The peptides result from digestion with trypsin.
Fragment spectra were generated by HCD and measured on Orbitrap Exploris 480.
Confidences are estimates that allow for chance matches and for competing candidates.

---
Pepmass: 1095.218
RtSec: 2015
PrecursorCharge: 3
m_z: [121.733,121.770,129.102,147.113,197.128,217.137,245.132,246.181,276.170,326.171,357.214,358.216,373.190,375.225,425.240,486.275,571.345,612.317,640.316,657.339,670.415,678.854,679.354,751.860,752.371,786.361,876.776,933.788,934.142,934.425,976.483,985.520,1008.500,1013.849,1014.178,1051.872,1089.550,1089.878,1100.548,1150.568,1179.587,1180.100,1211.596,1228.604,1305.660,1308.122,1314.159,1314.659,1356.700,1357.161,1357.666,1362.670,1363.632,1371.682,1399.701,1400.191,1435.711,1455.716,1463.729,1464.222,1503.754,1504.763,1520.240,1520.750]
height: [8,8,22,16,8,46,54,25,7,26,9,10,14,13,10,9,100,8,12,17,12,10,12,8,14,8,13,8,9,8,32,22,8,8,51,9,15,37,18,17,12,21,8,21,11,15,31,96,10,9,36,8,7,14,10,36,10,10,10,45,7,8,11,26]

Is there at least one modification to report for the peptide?
The answer is no.

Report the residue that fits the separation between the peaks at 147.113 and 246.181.
Peak-to-peak difference 99.068; matches valine (V), residue mass 99.068.

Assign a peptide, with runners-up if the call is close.
MLIGAGNPGDHEVAGTLFFKQDGEEVPVEVK (prob. 99%)

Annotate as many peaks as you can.
- y1, 147.113
- y2, 246.181
- y3, 375.225
- y5, 571.345
- y6, 670.415
- y9, 985.520
- y10, 1100.548
- y11, 1228.604
- y12, 1356.700
- y12^2, 678.854
- y24^2, 1314.159
- b2, 245.132
- b3, 358.216
- b5, 486.275
- b7, 657.339
- b26^2, 1357.161
- y1-H2O, 129.102
- y3-H2O, 357.214
- b7-NH3, 640.316
- b16-H2O^2, 751.860
- a2, 217.137
- prec-NH3^3, 1089.550
- internal VP, 197.128
- internal FK, 276.170
- internal EVP, 326.171
- internal EVPV, 425.240
- y12^2 M+1, 679.354
- prec-NH3^3 M+1, 1089.878